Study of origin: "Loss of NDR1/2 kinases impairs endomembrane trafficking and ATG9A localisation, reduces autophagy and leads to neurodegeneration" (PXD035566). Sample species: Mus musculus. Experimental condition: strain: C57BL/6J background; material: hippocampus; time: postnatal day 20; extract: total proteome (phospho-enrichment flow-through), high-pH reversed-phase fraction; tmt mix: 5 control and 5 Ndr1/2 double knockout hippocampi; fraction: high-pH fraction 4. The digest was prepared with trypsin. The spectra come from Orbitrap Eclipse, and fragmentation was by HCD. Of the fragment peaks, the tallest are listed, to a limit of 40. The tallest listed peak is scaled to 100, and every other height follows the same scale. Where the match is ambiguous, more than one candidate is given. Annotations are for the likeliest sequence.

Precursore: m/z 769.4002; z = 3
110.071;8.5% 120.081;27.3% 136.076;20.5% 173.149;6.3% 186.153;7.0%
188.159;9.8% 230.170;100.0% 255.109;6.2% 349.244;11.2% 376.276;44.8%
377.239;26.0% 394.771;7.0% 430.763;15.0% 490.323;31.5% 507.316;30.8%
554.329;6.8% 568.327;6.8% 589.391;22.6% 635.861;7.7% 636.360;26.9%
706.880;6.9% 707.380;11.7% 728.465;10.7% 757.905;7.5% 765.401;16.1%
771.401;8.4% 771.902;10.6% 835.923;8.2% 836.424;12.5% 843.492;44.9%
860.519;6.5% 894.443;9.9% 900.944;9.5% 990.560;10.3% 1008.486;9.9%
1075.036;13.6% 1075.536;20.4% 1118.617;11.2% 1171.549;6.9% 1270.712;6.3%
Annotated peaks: 120.08 [imm F], 136.08 [imm Y], 230.17 [tag ion], 349.24 [a1], 376.28 [y1], 377.24 [b1], 430.76 [b5^2], 490.32 [b2], 507.32 [y2], 568.33 [b7^2], 589.39 [b3], 636.36 [y3], 706.88 [b9^2], 707.38 [b9^2+i], 728.47 [b4-NH3], 765.40 [y4], 771.40 [b10^2], 771.90 [b10^2+i], 835.92 [b11^2], 836.42 [b11^2+i], 843.49 [b5-NH3], 860.52 [b5], 894.44 [y5], 990.56 [b6-NH3], 1008.49 [y6], 1118.62 [b7-NH3], 1171.55 [y7]
ID: (tmt)-FIVRDFQYNEEEMK(tmt)
Estimated confidence: near certain
Chemical formula: C99[13C]8H162N22[15N]2O30S
Calculated monoisotopic mass: 2305.1818 Da
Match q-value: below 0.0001
Protein's organism: Mus musculus
Measured neutral mass: 2305.179 Da